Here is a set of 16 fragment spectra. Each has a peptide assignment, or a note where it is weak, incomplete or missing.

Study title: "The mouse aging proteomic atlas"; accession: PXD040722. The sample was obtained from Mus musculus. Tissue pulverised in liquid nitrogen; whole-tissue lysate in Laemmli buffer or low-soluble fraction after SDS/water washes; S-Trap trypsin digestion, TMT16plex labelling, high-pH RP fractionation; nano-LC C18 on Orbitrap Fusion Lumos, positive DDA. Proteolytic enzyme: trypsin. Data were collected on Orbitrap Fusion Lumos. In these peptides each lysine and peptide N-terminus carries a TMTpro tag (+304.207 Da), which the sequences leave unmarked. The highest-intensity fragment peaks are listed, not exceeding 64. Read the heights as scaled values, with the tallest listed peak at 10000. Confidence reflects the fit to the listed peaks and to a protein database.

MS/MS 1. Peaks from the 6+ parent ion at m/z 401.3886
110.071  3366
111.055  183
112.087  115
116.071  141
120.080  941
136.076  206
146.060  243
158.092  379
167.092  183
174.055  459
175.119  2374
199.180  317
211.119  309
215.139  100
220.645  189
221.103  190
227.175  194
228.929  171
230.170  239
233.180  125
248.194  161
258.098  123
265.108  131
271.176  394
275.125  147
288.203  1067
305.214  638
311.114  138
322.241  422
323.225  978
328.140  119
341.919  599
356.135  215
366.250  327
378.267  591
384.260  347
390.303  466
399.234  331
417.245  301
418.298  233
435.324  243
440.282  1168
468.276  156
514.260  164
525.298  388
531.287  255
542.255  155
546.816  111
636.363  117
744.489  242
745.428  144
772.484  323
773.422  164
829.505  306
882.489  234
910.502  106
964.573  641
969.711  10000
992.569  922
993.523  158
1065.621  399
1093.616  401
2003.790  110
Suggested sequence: no confident match

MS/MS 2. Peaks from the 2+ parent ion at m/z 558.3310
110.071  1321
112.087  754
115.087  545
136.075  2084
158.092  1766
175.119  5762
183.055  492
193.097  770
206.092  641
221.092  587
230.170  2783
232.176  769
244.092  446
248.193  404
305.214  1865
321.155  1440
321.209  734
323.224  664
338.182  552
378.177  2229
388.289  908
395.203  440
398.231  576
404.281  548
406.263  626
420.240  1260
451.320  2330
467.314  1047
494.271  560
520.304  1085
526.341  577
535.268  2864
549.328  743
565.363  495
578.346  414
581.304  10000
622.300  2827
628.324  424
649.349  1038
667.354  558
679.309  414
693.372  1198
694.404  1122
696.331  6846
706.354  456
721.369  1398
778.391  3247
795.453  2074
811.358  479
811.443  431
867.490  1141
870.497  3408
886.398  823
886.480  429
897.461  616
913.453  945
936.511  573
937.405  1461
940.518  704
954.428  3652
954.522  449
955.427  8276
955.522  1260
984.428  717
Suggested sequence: no peptide assigned

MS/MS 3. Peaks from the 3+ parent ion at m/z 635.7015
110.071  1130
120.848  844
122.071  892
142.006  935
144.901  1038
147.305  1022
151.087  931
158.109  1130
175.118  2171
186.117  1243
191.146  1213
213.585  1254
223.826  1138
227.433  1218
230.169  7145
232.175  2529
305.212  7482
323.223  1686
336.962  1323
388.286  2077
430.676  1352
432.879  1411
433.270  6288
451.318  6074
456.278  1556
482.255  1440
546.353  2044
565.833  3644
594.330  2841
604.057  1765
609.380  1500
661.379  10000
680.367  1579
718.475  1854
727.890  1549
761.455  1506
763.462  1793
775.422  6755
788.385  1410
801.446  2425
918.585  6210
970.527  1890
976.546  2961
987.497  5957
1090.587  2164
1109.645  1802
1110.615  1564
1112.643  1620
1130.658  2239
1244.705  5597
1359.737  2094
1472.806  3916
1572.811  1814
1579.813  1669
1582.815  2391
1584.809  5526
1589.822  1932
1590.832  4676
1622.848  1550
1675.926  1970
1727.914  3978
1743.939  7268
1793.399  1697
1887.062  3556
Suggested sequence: no peptide assigned

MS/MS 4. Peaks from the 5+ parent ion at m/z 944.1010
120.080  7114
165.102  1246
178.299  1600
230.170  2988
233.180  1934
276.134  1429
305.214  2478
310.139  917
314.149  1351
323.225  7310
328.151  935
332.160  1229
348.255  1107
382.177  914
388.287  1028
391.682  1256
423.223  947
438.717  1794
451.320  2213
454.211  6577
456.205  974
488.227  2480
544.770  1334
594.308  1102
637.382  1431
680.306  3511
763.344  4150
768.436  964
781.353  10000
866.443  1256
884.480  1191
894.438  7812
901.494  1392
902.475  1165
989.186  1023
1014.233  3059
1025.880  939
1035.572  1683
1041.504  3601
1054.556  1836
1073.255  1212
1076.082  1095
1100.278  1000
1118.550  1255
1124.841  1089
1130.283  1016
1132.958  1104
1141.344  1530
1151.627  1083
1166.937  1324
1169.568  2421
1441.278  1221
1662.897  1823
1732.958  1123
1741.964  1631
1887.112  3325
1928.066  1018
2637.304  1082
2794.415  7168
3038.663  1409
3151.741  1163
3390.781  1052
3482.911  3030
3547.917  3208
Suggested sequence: no peptide assigned

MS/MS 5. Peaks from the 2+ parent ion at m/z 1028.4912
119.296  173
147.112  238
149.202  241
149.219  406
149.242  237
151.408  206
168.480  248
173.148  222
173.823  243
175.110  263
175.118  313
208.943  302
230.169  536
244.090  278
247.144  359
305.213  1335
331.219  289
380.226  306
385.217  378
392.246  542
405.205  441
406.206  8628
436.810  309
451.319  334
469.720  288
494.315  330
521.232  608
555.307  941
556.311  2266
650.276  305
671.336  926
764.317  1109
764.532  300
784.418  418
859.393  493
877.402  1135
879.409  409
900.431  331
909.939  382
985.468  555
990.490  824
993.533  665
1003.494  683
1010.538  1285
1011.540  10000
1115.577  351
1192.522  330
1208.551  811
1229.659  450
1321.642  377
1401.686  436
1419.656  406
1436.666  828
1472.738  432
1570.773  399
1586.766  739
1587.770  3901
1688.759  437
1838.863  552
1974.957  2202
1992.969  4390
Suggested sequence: no peptide assigned

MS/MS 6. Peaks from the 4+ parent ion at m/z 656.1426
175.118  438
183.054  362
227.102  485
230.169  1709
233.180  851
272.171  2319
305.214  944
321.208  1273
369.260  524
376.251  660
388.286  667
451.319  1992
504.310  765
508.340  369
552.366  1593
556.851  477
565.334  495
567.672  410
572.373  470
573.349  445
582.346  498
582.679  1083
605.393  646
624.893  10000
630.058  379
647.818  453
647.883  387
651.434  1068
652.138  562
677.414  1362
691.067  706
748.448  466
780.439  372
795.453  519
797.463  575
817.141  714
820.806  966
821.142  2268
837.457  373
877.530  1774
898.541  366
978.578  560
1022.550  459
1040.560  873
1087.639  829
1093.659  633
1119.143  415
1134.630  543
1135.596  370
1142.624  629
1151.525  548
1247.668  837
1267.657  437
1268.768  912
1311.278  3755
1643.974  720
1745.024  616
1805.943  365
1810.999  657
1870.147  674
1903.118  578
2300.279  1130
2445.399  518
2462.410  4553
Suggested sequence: KESKEETPEVTK
Match probability: 90%
Protein match: Microtubule-associated protein 1B (Map1b, P14873)
Position in protein: 559-570
Matched peaks:
175.118  438 unassigned
183.054  362 unassigned
227.102  485 unassigned
230.169  1709 unassigned
233.180  851 unassigned
272.171  2319 unassigned
305.214  944 whole tag
321.208  1273 unassigned
369.260  524 b1++
376.251  660 unassigned
388.286  667 unassigned
451.319  1992 y1
504.310  765 unassigned
508.340  369 unassigned
552.366  1593 y2
556.851  477 unassigned
565.334  495 unassigned
567.672  410 unassigned
572.373  470 unassigned
573.349  445 unassigned
582.346  498 b7+++
582.679  1083 unassigned
605.393  646 unassigned
624.893  10000 unassigned
630.058  379 unassigned
647.818  453 unassigned
647.883  387 unassigned
651.434  1068 y3
652.138  562 unassigned
677.414  1362 unassigned
691.067  706 unassigned
748.448  466 unassigned
780.439  372 unassigned
795.453  519 unassigned
797.463  575 unassigned
817.141  714 unassigned
820.806  966 unassigned
821.142  2268 unassigned
837.457  373 unassigned
877.530  1774 y5
898.541  366 unassigned
978.578  560 y6
1022.550  459 unassigned
1040.560  873 unassigned
1087.639  829 unassigned
1093.659  633 unassigned
1119.143  415 unassigned
1134.630  543 unassigned
1135.596  370 unassigned
1142.624  629 unassigned
1151.525  548 unassigned
1247.668  837 unassigned
1267.657  437 unassigned
1268.768  912 unassigned
1311.278  3755 p++
1643.974  720 b6
1745.024  616 b7
1805.943  365 unassigned
1810.999  657 unassigned
1870.147  674 unassigned
1903.118  578 unassigned
2300.279  1130 unassigned
2445.399  518 unassigned
2462.410  4553 unassigned

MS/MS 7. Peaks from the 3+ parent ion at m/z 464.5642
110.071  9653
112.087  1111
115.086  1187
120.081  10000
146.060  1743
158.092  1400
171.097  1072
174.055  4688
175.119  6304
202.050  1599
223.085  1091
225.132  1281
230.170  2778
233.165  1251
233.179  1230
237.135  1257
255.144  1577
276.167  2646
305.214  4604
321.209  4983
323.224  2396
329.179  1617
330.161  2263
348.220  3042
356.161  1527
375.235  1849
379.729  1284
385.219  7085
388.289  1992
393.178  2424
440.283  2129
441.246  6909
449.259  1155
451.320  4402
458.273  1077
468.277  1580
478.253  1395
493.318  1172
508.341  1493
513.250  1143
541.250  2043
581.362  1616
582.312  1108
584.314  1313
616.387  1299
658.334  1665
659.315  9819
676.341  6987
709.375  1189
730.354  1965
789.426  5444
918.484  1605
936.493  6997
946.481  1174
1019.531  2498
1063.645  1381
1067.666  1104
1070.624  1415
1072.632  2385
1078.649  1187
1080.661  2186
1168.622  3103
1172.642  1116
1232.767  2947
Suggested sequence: no reliable match

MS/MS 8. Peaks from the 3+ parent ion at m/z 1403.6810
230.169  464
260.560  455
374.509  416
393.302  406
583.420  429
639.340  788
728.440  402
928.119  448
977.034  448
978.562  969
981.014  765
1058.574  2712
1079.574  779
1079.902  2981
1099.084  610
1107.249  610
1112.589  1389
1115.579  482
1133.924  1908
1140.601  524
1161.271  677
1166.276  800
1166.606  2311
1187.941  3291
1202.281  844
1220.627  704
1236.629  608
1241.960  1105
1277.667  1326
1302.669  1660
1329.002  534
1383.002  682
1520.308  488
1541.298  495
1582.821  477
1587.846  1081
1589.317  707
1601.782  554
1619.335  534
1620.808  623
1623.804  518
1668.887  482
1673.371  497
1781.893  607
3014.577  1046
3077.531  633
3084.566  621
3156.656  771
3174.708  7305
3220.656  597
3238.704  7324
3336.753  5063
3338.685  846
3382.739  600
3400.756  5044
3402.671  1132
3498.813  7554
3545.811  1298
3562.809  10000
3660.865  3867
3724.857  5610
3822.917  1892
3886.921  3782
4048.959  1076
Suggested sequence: no reliable match

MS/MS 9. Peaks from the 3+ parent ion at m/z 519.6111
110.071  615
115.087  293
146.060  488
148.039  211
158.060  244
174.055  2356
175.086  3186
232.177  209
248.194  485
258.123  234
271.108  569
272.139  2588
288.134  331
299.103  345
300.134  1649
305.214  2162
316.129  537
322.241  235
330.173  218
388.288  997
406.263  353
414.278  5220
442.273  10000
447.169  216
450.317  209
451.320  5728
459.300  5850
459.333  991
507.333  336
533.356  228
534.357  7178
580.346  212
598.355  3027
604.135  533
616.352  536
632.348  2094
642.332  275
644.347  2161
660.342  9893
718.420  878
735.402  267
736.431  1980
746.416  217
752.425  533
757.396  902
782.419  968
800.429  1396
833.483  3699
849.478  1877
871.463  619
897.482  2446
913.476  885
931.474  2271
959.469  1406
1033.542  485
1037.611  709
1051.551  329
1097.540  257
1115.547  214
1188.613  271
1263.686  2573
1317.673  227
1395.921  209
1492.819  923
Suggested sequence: no reliable match

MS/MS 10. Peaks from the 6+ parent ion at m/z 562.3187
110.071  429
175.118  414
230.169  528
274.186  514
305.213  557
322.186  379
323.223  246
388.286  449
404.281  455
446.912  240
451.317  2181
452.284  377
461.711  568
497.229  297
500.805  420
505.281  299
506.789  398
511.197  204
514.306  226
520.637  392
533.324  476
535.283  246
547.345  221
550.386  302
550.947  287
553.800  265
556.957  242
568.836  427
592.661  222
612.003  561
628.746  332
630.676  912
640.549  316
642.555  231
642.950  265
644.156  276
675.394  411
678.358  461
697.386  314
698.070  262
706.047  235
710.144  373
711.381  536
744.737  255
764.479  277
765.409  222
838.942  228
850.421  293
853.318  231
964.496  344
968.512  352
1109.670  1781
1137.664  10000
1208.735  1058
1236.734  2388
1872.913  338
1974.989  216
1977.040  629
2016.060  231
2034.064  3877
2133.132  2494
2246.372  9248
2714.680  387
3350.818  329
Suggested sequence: VETLRPHVVGSGGTDKDKEEFR
Match probability: 99%
Protein match: Serine/threonine-protein kinase MARK2 (Mark2, Q05512)
Position in protein: 653-674
Matched peaks:
110.071  429 imm H
175.118  414 y1
230.169  528 unassigned
274.186  514 unassigned
305.213  557 whole tag
322.186  379 y2
323.223  246 unassigned
388.286  449 unassigned
404.281  455 b1
446.912  240 unassigned
451.317  2181 unassigned
452.284  377 b5++
461.711  568 unassigned
497.229  297 unassigned
500.805  420 b6++
505.281  299 unassigned
506.789  398 y5++
511.197  204 unassigned
514.306  226 unassigned
520.637  392 y7+++
533.324  476 b2
535.283  246 unassigned
547.345  221 unassigned
550.386  302 unassigned
550.947  287 unassigned
553.800  265 unassigned
556.957  242 unassigned
568.836  427 unassigned
592.661  222 y9+++
612.003  561 unassigned
628.746  332 unassigned
630.676  912 y11+++
640.549  316 unassigned
642.555  231 unassigned
642.950  265 unassigned
644.156  276 unassigned
675.394  411 unassigned
678.358  461 unassigned
697.386  314 unassigned
698.070  262 unassigned
706.047  235 unassigned
710.144  373 unassigned
711.381  536 unassigned
744.737  255 y15+++
764.479  277 unassigned
765.409  222 unassigned
838.942  228 unassigned
850.421  293 unassigned
853.318  231 unassigned
964.496  344 unassigned
968.512  352 unassigned
1109.670  1781 a7
1137.664  10000 b7
1208.735  1058 a8
1236.734  2388 b8
1872.913  338 unassigned
1974.989  216 unassigned
1977.040  629 y12
2016.060  231 y13-H2O
2034.064  3877 y13
2133.132  2494 y14
2246.372  9248 unassigned
2714.680  387 unassigned
3350.818  329 unassigned

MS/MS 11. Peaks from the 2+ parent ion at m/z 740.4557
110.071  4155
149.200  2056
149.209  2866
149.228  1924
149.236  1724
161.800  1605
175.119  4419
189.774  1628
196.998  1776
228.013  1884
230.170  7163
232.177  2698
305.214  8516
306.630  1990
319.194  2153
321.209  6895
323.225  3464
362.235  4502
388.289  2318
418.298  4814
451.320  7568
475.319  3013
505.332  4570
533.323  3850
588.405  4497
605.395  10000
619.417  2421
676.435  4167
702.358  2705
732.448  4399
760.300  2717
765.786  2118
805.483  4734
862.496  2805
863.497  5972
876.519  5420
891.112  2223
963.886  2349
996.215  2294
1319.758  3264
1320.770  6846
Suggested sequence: GILSEAPGK
Match probability: 90%
Protein match: Mitochondrial ubiquitin ligase activator of NFKB 1 (Mul1, Q8VCM5)
Position in protein: 53-61
Matched peaks:
110.071  4155 unassigned
149.200  2056 unassigned
149.209  2866 unassigned
149.228  1924 unassigned
149.236  1724 unassigned
161.800  1605 unassigned
175.119  4419 unassigned
189.774  1628 unassigned
196.998  1776 unassigned
228.013  1884 unassigned
230.170  7163 unassigned
232.177  2698 unassigned
305.214  8516 whole tag
306.630  1990 unassigned
319.194  2153 unassigned
321.209  6895 unassigned
323.225  3464 unassigned
362.235  4502 b1
388.289  2318 unassigned
418.298  4814 unassigned
451.320  7568 y1
475.319  3013 b2
505.332  4570 unassigned
533.323  3850 unassigned
588.405  4497 b3
605.395  10000 y3
619.417  2421 unassigned
676.435  4167 y4
702.358  2705 unassigned
732.448  4399 unassigned
760.300  2717 unassigned
765.786  2118 unassigned
805.483  4734 y5
862.496  2805 unassigned
863.497  5972 unassigned
876.519  5420 unassigned
891.112  2223 unassigned
963.886  2349 unassigned
996.215  2294 unassigned
1319.758  3264 unassigned
1320.770  6846 unassigned

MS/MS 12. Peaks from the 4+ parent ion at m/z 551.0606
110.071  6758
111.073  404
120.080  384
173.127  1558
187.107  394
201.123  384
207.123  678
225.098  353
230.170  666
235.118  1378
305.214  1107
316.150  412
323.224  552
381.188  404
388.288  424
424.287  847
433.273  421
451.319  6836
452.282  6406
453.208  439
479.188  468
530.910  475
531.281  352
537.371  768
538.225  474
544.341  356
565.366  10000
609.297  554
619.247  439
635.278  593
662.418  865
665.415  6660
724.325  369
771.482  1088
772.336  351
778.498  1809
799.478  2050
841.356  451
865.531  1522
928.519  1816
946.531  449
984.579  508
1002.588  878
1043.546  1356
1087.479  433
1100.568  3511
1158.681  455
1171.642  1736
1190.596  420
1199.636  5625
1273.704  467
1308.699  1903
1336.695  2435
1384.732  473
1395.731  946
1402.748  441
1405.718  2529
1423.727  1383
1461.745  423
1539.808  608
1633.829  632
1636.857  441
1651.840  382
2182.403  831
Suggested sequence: no reliable match

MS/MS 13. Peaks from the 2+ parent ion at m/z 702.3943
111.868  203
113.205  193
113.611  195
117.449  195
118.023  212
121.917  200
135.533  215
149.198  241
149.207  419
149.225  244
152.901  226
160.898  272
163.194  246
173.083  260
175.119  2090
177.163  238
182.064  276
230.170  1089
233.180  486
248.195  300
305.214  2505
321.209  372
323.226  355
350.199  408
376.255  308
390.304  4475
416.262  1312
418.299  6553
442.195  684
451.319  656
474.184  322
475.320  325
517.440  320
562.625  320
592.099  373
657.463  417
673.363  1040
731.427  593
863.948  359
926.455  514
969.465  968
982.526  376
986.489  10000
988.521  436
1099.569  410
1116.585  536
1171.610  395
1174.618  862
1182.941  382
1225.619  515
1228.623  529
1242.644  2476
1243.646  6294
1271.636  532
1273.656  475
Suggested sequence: IPSEQEQLR
Match probability: 50%
Matched peaks:
111.868  203 unassigned
113.205  193 unassigned
113.611  195 unassigned
117.449  195 unassigned
118.023  212 unassigned
121.917  200 unassigned
135.533  215 unassigned
149.198  241 unassigned
149.207  419 unassigned
149.225  244 unassigned
152.901  226 unassigned
160.898  272 unassigned
163.194  246 unassigned
173.083  260 unassigned
175.119  2090 y1
177.163  238 unassigned
182.064  276 unassigned
230.170  1089 unassigned
233.180  486 unassigned
248.195  300 unassigned
305.214  2505 whole tag
321.209  372 unassigned
323.226  355 unassigned
350.199  408 unassigned
376.255  308 unassigned
390.304  4475 a1
416.262  1312 y3
418.299  6553 b1
442.195  684 internal-PSEQ
451.319  656 unassigned
474.184  322 internal-SEQE
475.320  325 unassigned
517.440  320 unassigned
562.625  320 unassigned
592.099  373 unassigned
657.463  417 unassigned
673.363  1040 y5
731.427  593 b4
863.948  359 unassigned
926.455  514 unassigned
969.465  968 y8-NH3
982.526  376 unassigned
986.489  10000 y8
988.521  436 b6
1099.569  410 b7-NH3
1116.585  536 b7
1171.610  395 unassigned
1174.618  862 unassigned
1182.941  382 unassigned
1225.619  515 unassigned
1228.623  529 unassigned
1242.644  2476 unassigned
1243.646  6294 unassigned
1271.636  532 unassigned
1273.656  475 unassigned

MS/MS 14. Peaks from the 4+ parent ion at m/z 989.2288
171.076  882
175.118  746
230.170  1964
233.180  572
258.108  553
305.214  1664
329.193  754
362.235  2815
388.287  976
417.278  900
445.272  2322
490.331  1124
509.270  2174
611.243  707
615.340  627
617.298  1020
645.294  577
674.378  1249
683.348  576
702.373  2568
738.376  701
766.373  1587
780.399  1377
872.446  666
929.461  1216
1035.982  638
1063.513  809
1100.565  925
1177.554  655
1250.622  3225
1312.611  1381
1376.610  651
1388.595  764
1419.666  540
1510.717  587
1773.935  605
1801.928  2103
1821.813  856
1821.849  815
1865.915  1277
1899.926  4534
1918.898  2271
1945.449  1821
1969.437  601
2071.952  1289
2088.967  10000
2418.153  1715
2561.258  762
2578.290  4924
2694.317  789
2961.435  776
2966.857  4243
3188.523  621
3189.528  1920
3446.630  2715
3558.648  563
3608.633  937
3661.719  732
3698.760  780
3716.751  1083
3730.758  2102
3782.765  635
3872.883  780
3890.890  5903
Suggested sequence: unidentified

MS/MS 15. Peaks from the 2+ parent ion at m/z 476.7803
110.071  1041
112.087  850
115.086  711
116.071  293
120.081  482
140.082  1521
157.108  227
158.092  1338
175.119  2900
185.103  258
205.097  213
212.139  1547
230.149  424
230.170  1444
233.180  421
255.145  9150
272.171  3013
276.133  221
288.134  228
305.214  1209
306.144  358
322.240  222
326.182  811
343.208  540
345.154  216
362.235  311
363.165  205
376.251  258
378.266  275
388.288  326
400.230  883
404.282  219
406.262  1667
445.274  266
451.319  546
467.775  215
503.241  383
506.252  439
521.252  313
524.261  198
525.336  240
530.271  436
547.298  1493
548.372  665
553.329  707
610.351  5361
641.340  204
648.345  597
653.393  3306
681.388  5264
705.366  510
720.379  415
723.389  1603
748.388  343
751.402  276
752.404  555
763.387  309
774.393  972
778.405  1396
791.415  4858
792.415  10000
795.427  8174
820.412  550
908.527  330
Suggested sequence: no confident match

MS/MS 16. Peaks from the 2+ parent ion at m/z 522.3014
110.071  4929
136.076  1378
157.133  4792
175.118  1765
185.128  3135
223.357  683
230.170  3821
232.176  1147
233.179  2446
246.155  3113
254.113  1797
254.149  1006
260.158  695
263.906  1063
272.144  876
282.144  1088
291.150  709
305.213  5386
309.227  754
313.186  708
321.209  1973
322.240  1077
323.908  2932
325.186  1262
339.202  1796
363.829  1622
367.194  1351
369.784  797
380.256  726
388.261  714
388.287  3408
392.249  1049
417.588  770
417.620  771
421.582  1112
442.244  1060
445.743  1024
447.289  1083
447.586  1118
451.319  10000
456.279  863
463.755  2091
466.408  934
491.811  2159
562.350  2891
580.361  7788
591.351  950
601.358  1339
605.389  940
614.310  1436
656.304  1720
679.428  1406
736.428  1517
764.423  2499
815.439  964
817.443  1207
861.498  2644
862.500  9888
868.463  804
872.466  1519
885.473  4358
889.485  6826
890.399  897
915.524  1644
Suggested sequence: unassigned